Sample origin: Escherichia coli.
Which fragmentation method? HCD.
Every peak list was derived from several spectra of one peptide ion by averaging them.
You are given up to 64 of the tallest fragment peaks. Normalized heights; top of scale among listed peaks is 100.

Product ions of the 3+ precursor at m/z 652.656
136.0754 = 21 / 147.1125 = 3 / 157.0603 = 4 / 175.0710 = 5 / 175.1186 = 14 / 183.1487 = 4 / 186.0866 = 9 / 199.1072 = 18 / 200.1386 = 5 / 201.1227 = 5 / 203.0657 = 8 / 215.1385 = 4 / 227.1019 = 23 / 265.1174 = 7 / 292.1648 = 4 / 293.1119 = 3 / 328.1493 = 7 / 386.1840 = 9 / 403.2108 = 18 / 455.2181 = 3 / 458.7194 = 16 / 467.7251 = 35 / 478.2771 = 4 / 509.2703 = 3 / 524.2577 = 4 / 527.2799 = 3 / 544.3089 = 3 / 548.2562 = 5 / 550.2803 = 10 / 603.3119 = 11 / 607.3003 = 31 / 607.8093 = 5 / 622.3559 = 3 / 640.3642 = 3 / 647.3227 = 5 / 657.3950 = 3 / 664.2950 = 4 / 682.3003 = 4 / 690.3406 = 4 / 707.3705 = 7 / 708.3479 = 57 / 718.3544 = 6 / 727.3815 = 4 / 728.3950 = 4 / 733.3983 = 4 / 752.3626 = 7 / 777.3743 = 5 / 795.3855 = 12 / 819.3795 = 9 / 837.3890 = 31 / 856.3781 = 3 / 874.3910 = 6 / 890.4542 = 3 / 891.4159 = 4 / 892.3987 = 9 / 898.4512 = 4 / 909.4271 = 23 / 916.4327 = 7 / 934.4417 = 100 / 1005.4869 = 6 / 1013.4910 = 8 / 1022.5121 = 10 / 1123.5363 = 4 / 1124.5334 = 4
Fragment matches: 136.0754 -> Y immonium, 175.0710 -> a2, 175.1186 -> y1, 199.1072 -> internal PE-CO, 203.0657 -> b2, 215.1385 -> internal TL, 227.1019 -> internal PE, 292.1648 -> internal YK, 328.1493 -> internal PET, 386.1840 -> y3-NH3, 403.2108 -> y3, 455.2181 -> b8²⁺, 458.7194 -> y8-H2O²⁺, 467.7251 -> y8²⁺, 550.2803 -> y4, 607.3003 -> y5, 664.2950 -> b6-H2O, 682.3003 -> b6, 690.3406 -> y6-H2O, 708.3479 -> y6, 777.3743 -> b14²⁺, 795.3855 -> b7, 819.3795 -> y7-H2O, 837.3890 -> y7, 891.4159 -> b16²⁺, 892.3987 -> b8-NH3, 909.4271 -> b8, 916.4327 -> y8-H2O, 934.4417 -> y8, 1005.4869 -> b9-NH3, 1022.5121 -> b9
Rank 1: SDYKSTLNLPETGFPMR - confident, 99%
Intensity explained: 76% | Protein's organism: Escherichia coli | Order taken from the database: S1-D2, Y3-T6, P15-M16